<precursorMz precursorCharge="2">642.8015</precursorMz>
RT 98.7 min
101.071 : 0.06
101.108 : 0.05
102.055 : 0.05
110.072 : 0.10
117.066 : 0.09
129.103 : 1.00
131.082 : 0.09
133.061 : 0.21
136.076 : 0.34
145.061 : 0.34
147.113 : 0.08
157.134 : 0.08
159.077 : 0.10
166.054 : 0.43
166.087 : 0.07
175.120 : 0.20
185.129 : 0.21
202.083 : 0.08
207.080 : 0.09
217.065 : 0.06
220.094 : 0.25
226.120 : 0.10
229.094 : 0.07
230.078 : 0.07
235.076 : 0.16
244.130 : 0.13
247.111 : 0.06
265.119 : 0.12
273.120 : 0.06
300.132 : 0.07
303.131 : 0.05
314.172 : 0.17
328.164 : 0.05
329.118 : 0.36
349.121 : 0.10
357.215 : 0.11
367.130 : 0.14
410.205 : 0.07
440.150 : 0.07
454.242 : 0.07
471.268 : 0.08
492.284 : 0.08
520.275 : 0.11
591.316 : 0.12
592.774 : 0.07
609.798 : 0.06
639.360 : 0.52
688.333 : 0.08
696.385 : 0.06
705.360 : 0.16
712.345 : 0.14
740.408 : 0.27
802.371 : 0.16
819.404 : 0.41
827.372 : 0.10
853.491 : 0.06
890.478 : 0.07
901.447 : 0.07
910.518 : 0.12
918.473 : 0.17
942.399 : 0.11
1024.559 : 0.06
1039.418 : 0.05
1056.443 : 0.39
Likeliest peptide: KDLYANNVM[+15.9949]SGG [high, 99%]
Monoisotopic mass: 1283.5816 Da | Precursor error: +5.3 ppm | Matched intensity: 34% | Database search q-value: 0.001 | Precursor neutral mass: 1283.588 Da | Termini: one end was not made by the enzyme | Stretches of unproven order: K1-D2
Fragment assignments:
a1	101.11
y2	133.06
imm. Y	136.08
y3-H2O	202.08
y3	220.09
b2-H2O	226.12
b2	244.13
internal ANN	300.13
y4-CH4SO	303.13
internal NNV	328.16
y4-H2O	349.12
b3	357.22
y4	367.13
b7++	410.21
a4	492.28
b4	520.28
b5	591.32
b6-NH3	688.33
b6	705.36
b7-NH3	802.37
b7	819.40
a8	890.48
b8-NH3	901.45
b8	918.47

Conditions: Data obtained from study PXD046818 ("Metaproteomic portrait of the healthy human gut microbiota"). Conditions of this sample: organism: human gut metagenome; material: feces; clinical group: healthy. The protease used was trypsin. The measurements used orbitrap as the mass spectrometer and HCD for fragmentation.